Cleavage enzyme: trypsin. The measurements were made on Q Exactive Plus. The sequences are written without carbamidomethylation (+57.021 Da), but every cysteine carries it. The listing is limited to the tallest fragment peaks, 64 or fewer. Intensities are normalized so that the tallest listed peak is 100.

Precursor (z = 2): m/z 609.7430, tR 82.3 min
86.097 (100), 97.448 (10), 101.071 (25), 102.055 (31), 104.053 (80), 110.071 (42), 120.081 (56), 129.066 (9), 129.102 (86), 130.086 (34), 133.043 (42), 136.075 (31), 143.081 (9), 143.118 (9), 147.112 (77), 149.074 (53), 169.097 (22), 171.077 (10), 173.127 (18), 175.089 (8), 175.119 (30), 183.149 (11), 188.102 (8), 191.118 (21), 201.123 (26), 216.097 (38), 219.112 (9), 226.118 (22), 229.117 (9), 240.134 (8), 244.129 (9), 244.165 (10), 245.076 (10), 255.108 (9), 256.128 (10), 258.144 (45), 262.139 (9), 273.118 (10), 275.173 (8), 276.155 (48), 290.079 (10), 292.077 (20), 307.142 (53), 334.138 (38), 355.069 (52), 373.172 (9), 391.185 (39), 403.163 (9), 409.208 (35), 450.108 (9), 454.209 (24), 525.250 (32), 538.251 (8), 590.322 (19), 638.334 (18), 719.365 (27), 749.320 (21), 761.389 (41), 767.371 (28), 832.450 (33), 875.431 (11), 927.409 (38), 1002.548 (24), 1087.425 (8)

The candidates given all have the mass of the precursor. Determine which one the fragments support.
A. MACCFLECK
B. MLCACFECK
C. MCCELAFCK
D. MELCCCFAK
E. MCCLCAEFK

Choice C (MCCELAFCK). Match counts for b and y ions: 3 for A, 3 for B, 9 for C, 3 for D and 5 for E.

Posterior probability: 99%
Fragment annotation: 86.097 [Imm-L/I], 129.102 [y1-H2O], 104.053 [Imm-M], 147.112 [y1], 120.081 [Imm-F], 307.142 [y2], 133.043 [Imm-C(cam)], 927.409 [y7], 130.086 [y1-NH3], 525.250 [y4], 102.055 [Imm-E], 767.371 [y6], 454.209 [y3], 292.077 [b2], 638.334 [y5], 450.108 [internal CCE], 403.163 [internal CEL], 1087.425 [y8]